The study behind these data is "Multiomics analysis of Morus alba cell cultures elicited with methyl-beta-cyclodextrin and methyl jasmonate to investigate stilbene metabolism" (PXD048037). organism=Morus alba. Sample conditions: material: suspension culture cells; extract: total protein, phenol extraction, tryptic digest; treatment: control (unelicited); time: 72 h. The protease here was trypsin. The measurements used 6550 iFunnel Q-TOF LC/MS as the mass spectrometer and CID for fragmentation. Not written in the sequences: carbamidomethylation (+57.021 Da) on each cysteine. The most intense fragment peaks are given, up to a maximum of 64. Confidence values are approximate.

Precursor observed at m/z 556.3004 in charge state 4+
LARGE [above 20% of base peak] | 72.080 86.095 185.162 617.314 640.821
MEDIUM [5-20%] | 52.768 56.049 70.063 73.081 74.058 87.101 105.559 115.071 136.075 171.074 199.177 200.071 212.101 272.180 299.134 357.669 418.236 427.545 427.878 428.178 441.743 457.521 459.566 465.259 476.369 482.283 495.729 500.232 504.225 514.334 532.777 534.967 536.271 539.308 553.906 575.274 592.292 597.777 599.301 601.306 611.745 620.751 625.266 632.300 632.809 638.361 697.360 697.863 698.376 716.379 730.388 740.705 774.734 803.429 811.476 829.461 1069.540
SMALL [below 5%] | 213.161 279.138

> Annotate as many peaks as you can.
{"482.283": "y4", "539.308": "y5", "638.361": "y6", "1069.540": "y10", "592.292": "y11²⁺", "640.821": "y12²⁺", "427.545": "y12³⁺", "697.360": "y13²⁺", "803.429": "y15²⁺", "213.161": "b2", "617.314": "b6", "716.379": "b7", "829.461": "b8", "465.259": "y4-NH3", "418.236": "y8-H2O²⁺", "632.300": "y12-NH3²⁺", "599.301": "b6-H2O", "698.376": "b7-H2O", "185.162": "a2", "212.101": "internal PN", "299.134": "internal PNS", "428.178": "internal PNSE", "70.063": "P immonium", "72.080": "V immonium", "86.095": "L/I immonium", "427.878": "y12³⁺ isotope"}

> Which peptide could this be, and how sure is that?
#1 LVSTSEVILPNSENTVGGHLR - 99%

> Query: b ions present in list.
b2, b6, b7 and b8.